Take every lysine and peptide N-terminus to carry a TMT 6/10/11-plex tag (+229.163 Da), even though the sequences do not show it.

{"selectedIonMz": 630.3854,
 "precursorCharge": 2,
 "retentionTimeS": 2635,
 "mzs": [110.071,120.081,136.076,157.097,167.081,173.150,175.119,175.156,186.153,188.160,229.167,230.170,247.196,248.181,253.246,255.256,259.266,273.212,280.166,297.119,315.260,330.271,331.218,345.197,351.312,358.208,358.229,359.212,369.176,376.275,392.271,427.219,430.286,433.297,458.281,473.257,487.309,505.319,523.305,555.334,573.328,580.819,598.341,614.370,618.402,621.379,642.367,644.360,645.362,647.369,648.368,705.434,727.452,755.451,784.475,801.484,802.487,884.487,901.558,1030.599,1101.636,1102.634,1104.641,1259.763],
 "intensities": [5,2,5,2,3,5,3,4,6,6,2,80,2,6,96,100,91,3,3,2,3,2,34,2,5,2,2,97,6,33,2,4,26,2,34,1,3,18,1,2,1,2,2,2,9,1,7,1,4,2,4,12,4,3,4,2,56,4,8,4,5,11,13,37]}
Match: EVPSIEK
Estimated confidence: 0.99
Mass error: +1.9 ppm; Share of listed intensity explained: 53%; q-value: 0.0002; Protein: Clathrin light chain (KIW84_015471, A0A9D5H0Z2); Location: 200-206; Precursor neutral mass: 1258.756 Da
Identified fragments:
* 359.212 = b1
* 230.170 = whole tag
* 802.487 = y5
* 1259.763 = prec
* 331.218 = a1
* 458.281 = b2
* 376.275 = y1
* 430.286 = a2
* 505.319 = y2
* 705.434 = y4
* 618.402 = y3
* 901.558 = y6
* 642.367 = b4
* 784.475 = y5-18
* 727.452 = a5
* 427.219 = int. PSIE
* 884.487 = b6
* 487.309 = y2-18
* 755.451 = b5
* 614.370 = a4
* 555.334 = b3
* 621.379 = prec-18^2

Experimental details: The sample was sourced from Lathyrus oleraceus subsp. oleraceus. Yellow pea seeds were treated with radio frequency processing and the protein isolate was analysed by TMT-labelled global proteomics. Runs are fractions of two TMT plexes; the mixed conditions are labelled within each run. Recorded for this sample: material: seed protein isolate. Digestion: trypsin. The instrument used was Q Exactive.